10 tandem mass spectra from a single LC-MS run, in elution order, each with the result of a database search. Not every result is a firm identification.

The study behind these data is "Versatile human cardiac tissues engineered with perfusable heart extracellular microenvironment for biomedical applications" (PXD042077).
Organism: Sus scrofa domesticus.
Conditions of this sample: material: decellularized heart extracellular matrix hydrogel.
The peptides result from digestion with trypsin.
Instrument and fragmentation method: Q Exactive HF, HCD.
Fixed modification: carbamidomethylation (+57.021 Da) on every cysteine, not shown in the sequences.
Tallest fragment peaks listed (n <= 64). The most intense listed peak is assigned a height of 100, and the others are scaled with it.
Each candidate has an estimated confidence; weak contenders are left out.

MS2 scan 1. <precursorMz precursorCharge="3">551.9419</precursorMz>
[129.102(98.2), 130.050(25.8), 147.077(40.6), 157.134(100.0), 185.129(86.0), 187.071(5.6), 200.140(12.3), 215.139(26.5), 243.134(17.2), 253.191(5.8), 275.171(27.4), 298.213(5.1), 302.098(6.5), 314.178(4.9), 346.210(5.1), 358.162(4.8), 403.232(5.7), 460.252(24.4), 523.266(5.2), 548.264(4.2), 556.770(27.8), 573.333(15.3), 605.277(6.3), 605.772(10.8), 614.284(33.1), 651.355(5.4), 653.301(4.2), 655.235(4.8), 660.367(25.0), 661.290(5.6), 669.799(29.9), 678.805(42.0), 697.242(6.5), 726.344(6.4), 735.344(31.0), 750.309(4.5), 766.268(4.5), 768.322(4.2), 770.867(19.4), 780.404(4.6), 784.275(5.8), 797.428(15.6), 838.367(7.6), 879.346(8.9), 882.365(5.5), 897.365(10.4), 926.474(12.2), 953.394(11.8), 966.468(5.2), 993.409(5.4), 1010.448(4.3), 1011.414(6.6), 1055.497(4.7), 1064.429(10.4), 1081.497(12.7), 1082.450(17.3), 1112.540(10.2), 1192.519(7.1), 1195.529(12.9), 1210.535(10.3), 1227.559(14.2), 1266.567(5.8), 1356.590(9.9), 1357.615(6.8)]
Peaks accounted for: none
Best match: unassigned

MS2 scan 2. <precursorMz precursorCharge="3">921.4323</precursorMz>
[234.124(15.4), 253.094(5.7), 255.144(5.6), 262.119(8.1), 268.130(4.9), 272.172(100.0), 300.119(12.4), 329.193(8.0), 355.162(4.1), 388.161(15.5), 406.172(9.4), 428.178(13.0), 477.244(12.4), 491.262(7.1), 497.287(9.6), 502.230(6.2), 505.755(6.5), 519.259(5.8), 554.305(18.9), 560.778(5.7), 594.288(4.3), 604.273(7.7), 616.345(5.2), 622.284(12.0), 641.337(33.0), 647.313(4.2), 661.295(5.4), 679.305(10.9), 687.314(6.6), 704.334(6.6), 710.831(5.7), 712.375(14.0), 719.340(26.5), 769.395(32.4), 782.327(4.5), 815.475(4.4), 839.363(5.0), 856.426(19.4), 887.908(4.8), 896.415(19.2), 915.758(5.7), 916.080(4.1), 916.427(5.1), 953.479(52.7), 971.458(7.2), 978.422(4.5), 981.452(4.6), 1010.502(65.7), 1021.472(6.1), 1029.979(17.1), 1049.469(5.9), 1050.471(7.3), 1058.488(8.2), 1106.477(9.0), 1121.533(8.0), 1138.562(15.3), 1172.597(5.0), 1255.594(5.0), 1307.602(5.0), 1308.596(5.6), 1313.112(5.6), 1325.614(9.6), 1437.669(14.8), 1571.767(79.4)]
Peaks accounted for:
616.345: y5
815.475: y7
1255.594: y20++
1313.112: y21++
253.094: b2
915.758: parent-NH3+++
Best match: HDCDLLREQYEEETEAKAELQR
Estimated probability: 60%

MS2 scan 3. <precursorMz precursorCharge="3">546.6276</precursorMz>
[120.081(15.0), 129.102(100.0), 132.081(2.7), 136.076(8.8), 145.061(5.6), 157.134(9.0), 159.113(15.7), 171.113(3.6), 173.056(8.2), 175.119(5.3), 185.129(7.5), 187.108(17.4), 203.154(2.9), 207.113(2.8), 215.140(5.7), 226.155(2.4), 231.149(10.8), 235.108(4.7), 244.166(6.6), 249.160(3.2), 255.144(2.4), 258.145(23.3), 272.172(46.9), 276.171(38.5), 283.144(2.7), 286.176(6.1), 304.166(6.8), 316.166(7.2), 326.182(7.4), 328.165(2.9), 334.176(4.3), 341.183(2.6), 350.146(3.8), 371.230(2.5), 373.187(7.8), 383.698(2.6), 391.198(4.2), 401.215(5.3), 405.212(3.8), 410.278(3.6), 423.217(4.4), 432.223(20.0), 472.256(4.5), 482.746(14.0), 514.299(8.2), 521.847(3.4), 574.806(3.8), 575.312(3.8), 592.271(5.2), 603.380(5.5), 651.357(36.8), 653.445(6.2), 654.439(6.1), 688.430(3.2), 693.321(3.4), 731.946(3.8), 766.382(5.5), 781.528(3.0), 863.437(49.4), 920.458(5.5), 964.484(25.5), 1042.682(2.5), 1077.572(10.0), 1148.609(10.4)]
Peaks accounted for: none
Best match: no peptide assigned

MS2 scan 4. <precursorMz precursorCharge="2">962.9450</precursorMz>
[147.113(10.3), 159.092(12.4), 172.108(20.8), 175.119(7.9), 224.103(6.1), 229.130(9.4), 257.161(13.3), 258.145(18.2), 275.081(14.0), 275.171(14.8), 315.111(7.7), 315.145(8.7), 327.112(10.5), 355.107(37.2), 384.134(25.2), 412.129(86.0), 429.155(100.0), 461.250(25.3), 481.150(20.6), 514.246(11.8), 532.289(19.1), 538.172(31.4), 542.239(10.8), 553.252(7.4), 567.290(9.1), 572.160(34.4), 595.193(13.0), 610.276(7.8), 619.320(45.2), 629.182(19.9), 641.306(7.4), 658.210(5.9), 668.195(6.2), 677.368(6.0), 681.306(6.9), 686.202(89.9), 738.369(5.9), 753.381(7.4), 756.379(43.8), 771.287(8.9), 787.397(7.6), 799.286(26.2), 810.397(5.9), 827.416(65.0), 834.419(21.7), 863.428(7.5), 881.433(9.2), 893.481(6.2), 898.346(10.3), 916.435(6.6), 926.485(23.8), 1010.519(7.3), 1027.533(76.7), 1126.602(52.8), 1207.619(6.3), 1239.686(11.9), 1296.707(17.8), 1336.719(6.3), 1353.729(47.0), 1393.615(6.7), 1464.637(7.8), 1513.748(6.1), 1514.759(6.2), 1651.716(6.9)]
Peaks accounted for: none
Best match: no confident match

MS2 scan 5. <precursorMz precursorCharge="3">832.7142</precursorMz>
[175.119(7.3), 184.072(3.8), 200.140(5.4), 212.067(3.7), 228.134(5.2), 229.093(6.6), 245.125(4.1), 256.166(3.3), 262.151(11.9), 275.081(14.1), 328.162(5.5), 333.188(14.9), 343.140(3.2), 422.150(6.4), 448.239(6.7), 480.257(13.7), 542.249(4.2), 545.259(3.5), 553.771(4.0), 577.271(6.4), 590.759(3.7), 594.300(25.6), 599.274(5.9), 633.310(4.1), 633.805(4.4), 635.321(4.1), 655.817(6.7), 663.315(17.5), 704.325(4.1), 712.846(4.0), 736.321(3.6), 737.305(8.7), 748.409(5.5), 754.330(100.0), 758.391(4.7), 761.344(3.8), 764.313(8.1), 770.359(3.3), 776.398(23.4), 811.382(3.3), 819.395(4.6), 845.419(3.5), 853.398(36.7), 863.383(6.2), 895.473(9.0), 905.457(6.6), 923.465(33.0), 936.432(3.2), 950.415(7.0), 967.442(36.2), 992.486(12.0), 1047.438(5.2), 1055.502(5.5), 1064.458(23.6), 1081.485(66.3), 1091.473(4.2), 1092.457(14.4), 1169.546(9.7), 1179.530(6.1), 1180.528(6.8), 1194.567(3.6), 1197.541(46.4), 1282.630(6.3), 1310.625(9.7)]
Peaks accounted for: none
Best match: no confident match

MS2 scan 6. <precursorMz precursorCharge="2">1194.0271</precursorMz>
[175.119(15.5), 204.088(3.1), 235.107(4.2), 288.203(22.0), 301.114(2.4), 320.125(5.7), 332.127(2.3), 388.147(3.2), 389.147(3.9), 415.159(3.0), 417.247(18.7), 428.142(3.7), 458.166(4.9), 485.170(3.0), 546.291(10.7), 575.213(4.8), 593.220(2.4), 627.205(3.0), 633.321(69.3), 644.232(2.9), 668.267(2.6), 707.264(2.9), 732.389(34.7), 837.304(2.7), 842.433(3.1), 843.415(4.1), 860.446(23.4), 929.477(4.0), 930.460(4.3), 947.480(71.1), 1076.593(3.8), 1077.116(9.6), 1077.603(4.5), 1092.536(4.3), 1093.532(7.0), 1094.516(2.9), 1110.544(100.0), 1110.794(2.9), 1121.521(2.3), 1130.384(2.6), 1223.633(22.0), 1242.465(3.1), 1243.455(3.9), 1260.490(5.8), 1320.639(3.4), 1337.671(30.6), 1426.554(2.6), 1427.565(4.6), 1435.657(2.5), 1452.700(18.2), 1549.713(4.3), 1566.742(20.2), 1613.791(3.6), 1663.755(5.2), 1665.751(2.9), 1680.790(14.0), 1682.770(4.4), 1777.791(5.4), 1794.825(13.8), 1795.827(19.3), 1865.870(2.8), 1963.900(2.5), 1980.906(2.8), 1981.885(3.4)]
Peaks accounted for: none
Best match: none found

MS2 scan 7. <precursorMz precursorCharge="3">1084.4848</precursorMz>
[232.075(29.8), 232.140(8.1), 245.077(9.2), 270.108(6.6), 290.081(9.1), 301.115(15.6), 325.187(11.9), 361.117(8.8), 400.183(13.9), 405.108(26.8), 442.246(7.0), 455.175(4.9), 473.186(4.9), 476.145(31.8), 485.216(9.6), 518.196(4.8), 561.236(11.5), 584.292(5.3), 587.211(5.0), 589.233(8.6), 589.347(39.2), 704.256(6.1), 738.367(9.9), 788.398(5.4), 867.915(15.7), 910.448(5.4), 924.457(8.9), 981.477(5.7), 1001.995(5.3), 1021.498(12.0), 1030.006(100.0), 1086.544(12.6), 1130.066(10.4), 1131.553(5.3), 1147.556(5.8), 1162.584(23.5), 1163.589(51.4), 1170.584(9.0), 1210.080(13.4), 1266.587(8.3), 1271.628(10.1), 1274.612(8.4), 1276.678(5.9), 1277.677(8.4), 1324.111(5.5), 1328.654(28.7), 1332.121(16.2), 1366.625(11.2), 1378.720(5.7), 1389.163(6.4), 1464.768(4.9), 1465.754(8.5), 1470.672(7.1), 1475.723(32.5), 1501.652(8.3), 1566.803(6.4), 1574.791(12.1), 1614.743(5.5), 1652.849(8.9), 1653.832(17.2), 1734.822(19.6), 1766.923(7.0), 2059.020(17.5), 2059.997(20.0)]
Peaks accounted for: none
Best match: unassigned

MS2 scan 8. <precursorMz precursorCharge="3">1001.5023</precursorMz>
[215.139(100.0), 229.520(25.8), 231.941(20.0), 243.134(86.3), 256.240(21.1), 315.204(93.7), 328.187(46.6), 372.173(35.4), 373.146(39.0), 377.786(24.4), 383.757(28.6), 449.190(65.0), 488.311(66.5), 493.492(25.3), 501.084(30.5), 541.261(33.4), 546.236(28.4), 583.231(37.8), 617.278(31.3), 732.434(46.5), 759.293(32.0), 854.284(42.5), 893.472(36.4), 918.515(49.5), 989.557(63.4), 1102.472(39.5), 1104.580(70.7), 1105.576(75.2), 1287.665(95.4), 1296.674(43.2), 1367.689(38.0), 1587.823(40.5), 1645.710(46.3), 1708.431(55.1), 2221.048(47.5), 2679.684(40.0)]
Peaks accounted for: none
Best match: no peptide assigned

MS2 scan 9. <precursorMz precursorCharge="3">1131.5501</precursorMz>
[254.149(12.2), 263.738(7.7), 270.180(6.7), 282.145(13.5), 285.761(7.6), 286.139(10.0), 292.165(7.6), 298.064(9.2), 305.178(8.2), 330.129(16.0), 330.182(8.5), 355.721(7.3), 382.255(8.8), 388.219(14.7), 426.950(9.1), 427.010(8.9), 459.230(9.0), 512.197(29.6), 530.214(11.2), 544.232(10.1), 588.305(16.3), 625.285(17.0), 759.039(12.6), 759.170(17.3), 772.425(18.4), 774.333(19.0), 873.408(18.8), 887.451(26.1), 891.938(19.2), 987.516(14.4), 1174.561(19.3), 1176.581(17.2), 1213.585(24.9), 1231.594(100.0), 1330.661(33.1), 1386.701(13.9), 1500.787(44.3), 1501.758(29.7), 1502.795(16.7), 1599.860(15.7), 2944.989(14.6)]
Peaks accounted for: none
Best match: no confident match

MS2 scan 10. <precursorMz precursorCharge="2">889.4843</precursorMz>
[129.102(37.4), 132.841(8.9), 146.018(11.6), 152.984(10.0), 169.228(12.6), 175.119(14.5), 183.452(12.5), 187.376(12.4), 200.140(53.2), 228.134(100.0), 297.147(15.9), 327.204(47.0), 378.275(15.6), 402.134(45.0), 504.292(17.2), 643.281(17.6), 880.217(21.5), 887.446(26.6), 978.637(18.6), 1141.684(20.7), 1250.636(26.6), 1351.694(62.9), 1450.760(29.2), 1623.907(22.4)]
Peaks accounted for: none
Best match: none found